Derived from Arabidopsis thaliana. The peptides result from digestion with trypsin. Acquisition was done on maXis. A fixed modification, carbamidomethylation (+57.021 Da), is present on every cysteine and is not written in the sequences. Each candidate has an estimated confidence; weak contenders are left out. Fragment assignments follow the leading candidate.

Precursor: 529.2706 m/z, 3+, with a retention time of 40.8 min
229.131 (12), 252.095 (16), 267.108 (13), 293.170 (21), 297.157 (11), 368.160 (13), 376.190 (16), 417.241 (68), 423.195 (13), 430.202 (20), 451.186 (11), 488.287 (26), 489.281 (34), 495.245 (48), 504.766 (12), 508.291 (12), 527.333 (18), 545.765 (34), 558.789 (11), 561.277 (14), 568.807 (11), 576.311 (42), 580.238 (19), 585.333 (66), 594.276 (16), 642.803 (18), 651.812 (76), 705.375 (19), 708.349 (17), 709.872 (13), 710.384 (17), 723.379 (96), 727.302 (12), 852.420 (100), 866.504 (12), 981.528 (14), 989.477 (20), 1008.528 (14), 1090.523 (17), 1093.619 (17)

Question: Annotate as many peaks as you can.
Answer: y5 489.281 | y6 576.311 | y7 723.379 | y8 852.420 | y9 989.477 | y9^2 495.245 | y10 1090.523 | y10^2 545.765 | y12^2 651.812 | y13^2 708.349 | y2-NH3 229.131 | y7-H2O 705.375 | y11-H2O^2 594.276 | y12-H2O^2 642.803 | internal-HE 267.108 | internal-PDTHE 580.238 | internal-PDTHEF 727.302

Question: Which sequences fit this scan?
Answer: GLLPDTHEFSATAAR
Estimated confidence: confident, 99%
Probable co-eluting peptide: GKPQPPFDQVRPALPALER/4 at m/z 529.80, with y4 488.287 | b5 508.291 | y5 585.333 | y8 866.504